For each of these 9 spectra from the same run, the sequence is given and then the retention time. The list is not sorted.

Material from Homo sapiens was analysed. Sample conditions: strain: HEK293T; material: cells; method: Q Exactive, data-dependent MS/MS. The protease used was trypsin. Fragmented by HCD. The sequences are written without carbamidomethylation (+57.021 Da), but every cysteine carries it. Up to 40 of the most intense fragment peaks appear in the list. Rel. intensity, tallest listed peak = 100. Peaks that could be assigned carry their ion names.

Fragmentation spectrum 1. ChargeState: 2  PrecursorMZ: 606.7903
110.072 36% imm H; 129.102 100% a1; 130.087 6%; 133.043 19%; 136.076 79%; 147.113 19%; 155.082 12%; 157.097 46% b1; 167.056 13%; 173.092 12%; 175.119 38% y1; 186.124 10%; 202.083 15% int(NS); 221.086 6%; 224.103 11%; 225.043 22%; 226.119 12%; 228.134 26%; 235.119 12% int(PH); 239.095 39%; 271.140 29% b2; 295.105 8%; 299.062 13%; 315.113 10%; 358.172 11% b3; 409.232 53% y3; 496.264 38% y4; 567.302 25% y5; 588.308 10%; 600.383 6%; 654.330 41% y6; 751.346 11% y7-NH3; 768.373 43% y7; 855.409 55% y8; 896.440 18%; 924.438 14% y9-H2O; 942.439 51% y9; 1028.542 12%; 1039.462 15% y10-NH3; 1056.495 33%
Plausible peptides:
  [+43.0058]-LNSSNSASPHR: very high, 99%
RT: 35.7 min

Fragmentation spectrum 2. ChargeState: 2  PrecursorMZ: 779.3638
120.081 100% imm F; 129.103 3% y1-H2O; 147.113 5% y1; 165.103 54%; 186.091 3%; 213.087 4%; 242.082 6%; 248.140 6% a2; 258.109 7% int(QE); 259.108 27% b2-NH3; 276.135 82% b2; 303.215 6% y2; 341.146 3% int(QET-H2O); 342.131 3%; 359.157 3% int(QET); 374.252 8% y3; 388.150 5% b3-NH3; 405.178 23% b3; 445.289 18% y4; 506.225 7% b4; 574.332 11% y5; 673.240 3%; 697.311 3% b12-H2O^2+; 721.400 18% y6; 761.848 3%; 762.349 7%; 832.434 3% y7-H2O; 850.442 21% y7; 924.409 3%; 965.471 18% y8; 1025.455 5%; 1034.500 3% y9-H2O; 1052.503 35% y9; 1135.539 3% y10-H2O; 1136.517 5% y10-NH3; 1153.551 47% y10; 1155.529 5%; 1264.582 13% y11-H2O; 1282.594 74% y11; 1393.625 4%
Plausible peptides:
  FQETSDEFEAARK: very high, 99%
RT: 67.8 min

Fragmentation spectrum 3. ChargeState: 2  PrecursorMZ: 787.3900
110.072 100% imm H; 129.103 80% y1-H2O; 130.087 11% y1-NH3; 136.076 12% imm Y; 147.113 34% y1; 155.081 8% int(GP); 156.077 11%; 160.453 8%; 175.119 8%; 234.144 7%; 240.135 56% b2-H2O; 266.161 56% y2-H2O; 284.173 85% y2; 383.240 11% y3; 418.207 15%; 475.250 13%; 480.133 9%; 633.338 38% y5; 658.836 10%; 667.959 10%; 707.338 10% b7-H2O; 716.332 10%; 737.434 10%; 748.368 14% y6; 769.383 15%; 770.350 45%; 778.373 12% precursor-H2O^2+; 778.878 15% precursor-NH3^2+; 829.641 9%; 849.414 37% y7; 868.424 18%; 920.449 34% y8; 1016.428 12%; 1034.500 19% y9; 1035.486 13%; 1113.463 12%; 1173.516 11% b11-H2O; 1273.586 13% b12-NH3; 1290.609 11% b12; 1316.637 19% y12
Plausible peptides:
  EKGPQNATDSYVHK: high, 90%
RT: 35.7 min

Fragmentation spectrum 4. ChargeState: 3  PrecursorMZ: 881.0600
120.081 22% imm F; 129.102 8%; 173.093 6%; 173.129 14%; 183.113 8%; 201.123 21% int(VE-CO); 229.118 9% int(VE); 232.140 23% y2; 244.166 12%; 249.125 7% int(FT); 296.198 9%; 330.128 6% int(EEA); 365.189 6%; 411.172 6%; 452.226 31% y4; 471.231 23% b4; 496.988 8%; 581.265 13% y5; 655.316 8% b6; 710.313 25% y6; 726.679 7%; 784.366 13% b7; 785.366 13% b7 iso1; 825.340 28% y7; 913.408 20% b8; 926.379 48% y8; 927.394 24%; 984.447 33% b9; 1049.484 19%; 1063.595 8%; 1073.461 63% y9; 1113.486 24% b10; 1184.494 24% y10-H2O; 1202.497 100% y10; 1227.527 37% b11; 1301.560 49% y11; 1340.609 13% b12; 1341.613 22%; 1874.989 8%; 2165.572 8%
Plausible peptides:
  ARENPSEEAQ[+0.9840]NLVEFTDEEGYGR: high, 95%
RT: 180.4 min

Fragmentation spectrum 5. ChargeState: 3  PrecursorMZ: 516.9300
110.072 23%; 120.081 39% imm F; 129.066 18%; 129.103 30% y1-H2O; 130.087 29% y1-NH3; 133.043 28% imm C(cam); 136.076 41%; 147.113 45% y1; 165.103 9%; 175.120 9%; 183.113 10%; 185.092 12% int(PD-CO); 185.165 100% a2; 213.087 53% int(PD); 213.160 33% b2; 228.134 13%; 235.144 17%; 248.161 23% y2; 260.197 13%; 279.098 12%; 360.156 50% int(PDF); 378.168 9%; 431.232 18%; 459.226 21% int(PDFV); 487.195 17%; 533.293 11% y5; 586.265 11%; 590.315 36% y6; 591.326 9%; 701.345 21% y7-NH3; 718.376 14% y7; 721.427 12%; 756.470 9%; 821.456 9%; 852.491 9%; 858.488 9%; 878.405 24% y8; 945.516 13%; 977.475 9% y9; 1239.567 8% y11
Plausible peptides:
  VIPDFVCQGGDITK: very high, 99%
RT: 143.6 min

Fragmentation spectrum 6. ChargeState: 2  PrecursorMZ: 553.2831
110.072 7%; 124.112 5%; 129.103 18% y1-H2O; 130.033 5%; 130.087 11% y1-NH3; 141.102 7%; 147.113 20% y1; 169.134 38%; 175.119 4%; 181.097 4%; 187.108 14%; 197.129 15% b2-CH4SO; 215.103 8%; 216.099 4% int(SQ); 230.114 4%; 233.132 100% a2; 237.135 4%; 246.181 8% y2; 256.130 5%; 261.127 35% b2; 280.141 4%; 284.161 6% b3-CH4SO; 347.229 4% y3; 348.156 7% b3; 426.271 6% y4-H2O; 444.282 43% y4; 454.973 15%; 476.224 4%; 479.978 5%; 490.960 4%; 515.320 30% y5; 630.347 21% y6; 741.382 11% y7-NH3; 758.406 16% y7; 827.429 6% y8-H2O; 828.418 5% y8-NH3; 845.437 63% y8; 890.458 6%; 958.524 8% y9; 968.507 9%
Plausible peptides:
  M[+15.9949]LSQDAPTVK: very high, 99%
RT: 45.0 min

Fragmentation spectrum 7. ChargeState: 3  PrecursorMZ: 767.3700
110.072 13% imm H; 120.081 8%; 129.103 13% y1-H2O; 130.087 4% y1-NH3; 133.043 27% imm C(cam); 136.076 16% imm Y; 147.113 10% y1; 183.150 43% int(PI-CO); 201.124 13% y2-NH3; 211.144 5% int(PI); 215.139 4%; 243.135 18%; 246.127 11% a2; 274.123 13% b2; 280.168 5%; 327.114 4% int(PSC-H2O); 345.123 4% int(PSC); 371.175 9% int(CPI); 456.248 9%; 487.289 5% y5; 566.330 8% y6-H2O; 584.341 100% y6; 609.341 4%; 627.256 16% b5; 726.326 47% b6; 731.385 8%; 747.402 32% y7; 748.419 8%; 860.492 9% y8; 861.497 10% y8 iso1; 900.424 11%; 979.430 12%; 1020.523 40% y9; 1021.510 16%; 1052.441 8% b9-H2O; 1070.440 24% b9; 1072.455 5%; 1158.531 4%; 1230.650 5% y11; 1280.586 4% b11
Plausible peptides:
  ICSHEVPSCPICLYPPTAAK: very high, 99%
RT: 138.4 min

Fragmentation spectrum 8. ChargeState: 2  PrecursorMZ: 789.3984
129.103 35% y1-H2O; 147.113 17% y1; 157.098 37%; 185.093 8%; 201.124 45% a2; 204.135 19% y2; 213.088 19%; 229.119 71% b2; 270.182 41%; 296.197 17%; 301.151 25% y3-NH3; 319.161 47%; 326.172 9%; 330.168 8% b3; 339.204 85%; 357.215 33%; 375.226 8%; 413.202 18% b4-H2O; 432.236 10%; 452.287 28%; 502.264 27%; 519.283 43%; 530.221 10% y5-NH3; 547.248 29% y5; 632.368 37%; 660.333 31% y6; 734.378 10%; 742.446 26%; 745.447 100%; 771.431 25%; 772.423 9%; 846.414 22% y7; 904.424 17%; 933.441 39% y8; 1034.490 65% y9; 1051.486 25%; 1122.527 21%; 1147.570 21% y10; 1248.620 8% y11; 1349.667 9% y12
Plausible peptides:
  VETTLTSWLDNNGK: very high, 99%
RT: 181.6 min

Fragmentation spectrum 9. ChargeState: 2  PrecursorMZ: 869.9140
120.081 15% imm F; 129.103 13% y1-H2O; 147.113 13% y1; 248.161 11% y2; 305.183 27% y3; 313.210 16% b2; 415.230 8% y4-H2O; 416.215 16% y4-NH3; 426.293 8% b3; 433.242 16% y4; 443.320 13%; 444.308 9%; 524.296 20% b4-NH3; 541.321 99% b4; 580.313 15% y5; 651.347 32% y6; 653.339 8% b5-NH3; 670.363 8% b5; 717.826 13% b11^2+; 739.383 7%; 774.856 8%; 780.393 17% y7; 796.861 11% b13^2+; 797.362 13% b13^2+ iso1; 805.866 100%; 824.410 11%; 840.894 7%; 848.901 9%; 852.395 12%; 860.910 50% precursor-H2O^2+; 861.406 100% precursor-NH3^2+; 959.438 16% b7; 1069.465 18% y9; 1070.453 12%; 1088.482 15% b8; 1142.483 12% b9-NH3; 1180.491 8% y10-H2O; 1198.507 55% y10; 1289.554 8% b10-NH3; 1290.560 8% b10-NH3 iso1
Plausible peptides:
  RRLDECEEAFQGTK: very high, 99%
RT: 56.6 min